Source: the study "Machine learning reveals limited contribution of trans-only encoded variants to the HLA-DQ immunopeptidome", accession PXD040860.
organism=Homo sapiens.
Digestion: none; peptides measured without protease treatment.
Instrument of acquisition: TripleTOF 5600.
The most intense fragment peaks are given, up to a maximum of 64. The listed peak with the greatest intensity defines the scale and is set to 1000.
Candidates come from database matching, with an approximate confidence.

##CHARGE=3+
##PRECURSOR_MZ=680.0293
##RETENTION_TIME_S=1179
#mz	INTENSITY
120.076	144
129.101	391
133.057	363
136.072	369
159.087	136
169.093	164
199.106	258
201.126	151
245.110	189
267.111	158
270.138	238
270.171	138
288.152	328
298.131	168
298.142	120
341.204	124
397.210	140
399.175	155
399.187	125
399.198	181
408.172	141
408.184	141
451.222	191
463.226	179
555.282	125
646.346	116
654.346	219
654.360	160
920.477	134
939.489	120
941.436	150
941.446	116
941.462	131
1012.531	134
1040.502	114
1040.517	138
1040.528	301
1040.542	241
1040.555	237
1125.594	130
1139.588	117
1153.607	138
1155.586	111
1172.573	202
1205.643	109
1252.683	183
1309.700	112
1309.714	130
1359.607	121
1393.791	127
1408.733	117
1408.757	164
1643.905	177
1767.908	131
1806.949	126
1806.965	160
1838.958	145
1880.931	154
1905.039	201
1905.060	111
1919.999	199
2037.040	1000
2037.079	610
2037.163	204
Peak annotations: 133.057 = y1 +N, 1172.573 = y10, 920.477 = y17^2, 646.346 = y18^3 +P, 199.106 = b2 +TP, 270.138 = b3 +A, 399.187 = b4 +E, 555.282 = b6 +VG, 654.346 = b7 +V, 1643.905 = b16, 1806.949 = b17 +Y, 1155.586 = y10-NH3, 1919.999 = y18-NH3
Potential peptides:
1) TPAEVGVLVGKDRSSFYVN	0.99
Mods: none
Chemical formula: C91H144N24O29
Theoretical neutral mass: 2037.0531 Da
Mass error: +6.4 ppm
Explained intensity: 20%
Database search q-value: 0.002
From protein: Profilin-1 (PFN1, P07737)
Neutral mass: 2037.066 Da
Stretches of unproven order: V5-G6, L8-V9, G10-F16